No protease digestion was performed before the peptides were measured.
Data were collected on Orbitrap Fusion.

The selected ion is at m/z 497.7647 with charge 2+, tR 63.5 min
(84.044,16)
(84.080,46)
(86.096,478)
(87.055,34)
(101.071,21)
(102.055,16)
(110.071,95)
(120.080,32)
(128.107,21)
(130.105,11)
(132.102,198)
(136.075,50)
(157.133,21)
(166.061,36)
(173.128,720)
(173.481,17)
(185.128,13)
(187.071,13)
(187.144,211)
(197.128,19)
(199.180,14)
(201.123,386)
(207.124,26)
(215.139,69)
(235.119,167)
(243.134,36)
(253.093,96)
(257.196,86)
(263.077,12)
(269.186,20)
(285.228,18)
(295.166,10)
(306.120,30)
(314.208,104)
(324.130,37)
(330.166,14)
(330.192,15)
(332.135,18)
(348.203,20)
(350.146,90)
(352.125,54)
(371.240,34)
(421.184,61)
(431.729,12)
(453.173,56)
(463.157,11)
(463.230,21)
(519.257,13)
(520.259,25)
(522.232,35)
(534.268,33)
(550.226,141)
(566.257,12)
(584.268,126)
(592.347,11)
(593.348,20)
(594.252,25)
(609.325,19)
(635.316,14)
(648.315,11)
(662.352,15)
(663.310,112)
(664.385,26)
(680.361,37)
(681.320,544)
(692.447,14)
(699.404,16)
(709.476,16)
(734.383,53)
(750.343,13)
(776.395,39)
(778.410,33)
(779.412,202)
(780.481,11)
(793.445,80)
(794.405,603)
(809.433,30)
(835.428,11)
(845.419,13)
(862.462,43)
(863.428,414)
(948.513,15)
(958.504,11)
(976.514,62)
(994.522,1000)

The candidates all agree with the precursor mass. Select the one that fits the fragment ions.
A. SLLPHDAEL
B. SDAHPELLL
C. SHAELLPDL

A, i.e. SLLPHDAEL.

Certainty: 0.98
Annotated peaks: immonium E-H2O (84.044) | immonium L/I (86.096) | immonium E (102.055) | immonium H (110.071) | y1 (132.102) | a2 (173.128) | int DA (187.071) | b2 (201.123) | int PH-CO (207.124) | int PH (235.119) | y2-H2O (243.134) | int HD (253.093) | b3 (314.208) | int HDA (324.130) | int LPH (348.203) | int PHD (350.146) | int PHDA (421.184) | int HDAE (453.173) | int LPHD (463.230) | int PHDAE (550.226) | y5-H2O (566.257) | y5 (584.268) | y6-H2O (663.310) | y6 (681.320) | b7 (734.383) | y7-H2O (776.395) | y7 (794.405) | a8 (835.428) | b8-H2O (845.419) | b8 (863.428) | precursor (994.522)